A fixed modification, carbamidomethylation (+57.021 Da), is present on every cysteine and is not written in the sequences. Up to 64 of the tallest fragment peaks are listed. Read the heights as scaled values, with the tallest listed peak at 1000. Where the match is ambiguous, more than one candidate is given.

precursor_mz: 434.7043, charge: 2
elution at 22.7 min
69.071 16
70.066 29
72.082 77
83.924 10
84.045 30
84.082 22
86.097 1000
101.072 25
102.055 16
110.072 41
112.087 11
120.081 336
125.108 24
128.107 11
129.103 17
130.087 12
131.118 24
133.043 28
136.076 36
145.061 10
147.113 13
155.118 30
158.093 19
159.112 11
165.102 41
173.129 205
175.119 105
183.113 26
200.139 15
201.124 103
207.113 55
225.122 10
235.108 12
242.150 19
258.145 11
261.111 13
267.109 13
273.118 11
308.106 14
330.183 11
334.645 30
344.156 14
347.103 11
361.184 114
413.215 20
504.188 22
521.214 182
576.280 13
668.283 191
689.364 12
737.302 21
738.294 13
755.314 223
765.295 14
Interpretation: LSFCGER (99%)
Precursor mass error: +3.6 ppm
Explained intensity: 83%
Bonds covered: 5 of 6
Residues whose order the peaks leave open: G5-E6
Assigned peaks:
imm. L/I: 86.10
imm. F: 120.08
y(6): 755.31
a(2): 173.13
y(5): 668.28
y(4): 521.21
y(3): 361.18
y(1): 175.12
b(2): 201.12
SF-CO internal: 207.11
imm. E-H2O: 84.05
y(5) 2+: 334.65
imm. C(cam): 133.04
b(2)-H2O: 183.11
y(4)-NH3: 504.19
y(6)-H2O: 737.30
y(1)-NH3: 158.09
imm. E: 102.06
FC internal: 308.11
y(3)-NH3: 344.16
y(4) 2+: 261.11
y(6)-NH3: 738.29
SF internal: 235.11
imm. R-NH3: 112.09
b(3)-H2O: 330.18
CGE internal: 347.10

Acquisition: Digest: trypsin. Fragmentation by HCD.